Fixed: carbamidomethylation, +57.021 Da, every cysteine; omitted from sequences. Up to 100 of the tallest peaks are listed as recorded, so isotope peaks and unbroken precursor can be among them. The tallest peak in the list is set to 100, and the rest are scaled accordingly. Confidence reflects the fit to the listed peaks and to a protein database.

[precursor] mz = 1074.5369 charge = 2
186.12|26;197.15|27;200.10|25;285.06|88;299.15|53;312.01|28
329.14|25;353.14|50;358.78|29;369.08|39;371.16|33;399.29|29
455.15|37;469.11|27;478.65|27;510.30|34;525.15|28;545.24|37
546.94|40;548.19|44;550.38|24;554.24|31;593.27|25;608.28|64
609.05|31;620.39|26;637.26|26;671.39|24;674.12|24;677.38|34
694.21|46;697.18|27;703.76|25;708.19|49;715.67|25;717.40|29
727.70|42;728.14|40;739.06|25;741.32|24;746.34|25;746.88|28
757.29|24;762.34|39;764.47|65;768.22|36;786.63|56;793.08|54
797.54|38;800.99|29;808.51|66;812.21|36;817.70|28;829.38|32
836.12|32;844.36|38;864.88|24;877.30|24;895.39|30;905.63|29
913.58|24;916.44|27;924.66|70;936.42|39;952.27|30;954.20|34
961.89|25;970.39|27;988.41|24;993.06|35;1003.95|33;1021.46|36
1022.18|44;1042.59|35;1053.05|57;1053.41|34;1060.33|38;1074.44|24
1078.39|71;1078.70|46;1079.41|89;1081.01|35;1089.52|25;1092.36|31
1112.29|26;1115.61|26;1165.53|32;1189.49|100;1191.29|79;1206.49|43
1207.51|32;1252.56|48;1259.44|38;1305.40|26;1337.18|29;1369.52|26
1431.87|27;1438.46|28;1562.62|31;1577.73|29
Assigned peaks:
| m/z | ion |
|---|---|
| 186.12 | b2+ |
| 285.06 | b3+ |
| 455.15 | b5-H2O+ |
| 548.19 | y4+ |
| 677.38 | y5+ |
| 697.18 | b7-H2O+ |
| 717.40 | y13++ |
| 746.34 | y6-H2O+ |
| 829.38 | b8+ |
| 877.30 | y7+ |
| 916.44 | y8-H2O+ |
| 1021.46 | y9+ |
| 1078.39 | y10+ |
| 1206.49 | y11+ |
| 1207.51 | y11+ 13C |
| 1562.62 | y14+ |
Match: GQVSTIENIQGSGISECQIK
Certainty: 99%
Intensity explained: 17%
Bonds covered: 11 of 19
Protein match: Methyl-accepting chemotaxis sensory transducer with GAF sensor (Tery_0715, Q118C6)
Position in protein: 530-549
Taxon: Trichodesmium erythraeum
Precursor neutral mass: 2147.059 Da
Order not shown by the fragments: G1-Q2, S4-I6, S12-G13, I14-S15, C17-K20

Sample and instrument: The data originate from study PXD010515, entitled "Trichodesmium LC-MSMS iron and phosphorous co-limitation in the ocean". Species of origin: Trichodesmium erythraeum IMS101. The sample: strain: IMS101. The protein sample was treated with trypsin for digestion. The data come from Orbitrap Fusion. Fragments were measured at unit resolution, so match them within 0.5 m/z.